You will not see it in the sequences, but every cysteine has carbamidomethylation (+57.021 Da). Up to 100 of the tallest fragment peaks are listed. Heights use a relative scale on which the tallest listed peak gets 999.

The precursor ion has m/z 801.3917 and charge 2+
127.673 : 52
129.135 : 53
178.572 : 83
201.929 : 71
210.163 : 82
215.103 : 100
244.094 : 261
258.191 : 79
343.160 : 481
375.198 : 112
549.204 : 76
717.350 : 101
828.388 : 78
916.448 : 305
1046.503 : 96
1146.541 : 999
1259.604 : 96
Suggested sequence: VDQLTEAQNDLNNK
Posterior probability: 90%
Mods: none; Share of listed intensity explained: 81%; Bonds covered: 6 of 13; Residues the ladder does not order: V1-D2, T5-E6, A7-Q8, N9-L11, N12-K14
Marked peaks:
215.103 b2
244.094 int(DQ)
343.160 b3
375.198 y3
717.350 y6
828.388 y7-NH3
916.448 y8
1146.541 y10
1259.604 y11

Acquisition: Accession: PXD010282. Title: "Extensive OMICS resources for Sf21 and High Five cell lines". Organisms in this study: Spodoptera frugiperda and Trichoplusia ni. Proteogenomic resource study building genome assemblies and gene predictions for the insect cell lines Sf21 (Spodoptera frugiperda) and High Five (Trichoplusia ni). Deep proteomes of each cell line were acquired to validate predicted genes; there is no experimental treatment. Sample conditions: strain: High Five; material: cells; extract: tryptic peptides, high pH reversed-phase prefractionated; method: MaxQuant Andromeda peak list, HCD FTMS. Peptides were produced with trypsin as the protease. Multiply charged fragments may be listed at their singly charged m/z, since the data were charge-deconvoluted.